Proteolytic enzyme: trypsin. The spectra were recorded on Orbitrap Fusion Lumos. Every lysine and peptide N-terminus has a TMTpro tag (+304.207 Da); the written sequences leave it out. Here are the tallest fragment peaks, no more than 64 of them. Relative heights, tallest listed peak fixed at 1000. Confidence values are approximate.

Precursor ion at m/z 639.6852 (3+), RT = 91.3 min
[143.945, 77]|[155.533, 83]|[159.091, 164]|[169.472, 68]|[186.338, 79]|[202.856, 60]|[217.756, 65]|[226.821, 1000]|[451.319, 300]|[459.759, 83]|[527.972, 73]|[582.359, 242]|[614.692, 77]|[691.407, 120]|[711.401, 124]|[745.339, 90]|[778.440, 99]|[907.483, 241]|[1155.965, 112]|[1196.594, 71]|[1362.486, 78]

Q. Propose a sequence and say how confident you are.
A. {"WSLSEWLEMK": "very high"}

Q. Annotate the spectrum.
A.
m/z 451.319: y1
m/z 582.359: y2
m/z 907.483: b5
m/z 159.091: immonium W
m/z 711.401: y3
m/z 691.407: b3
m/z 778.440: b4

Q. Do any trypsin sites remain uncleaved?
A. There are none.

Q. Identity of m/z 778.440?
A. The ion observed at m/z 778.440 is b4. It represents the first 4 residues (WSLS), charge 1+.